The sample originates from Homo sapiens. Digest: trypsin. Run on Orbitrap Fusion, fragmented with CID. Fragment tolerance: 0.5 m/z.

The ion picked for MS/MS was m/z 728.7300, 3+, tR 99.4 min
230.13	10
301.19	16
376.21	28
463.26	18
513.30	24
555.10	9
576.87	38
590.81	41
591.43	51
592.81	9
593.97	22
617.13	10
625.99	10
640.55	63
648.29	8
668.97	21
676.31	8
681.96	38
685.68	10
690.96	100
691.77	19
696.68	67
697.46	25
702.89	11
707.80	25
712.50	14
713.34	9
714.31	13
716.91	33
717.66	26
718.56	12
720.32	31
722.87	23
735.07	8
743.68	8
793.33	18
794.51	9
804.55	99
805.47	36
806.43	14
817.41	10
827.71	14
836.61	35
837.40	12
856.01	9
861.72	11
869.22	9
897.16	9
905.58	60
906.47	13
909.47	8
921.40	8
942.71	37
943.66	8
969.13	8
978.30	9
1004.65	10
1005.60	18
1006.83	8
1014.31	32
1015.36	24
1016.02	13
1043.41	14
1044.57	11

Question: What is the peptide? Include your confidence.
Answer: [TMT6plex]-LGPNSETDHVTPMISK[TMT6plex] (confidence 99%)

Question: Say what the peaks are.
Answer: 690.96: b11(2+) | 804.55: y5 | 640.55: b10(2+) | 905.58: y6 | 590.81: b9(2+) | 681.96: b11-H2O(2+) | 805.47: y5 isotope | 376.21: y1 | 722.87: prec-H2O(3+) | 463.26: y2 | 1043.41: b8 | 906.47: y6 isotope | 861.72: b14(2+) | 1044.57: b8 isotope | 1004.65: y7 | 921.40: y15(2+) | 735.07: y11-H2O(2+)

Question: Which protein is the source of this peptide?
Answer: Triple functional domain protein (TRIO, O75962), residues 1047 to 1062.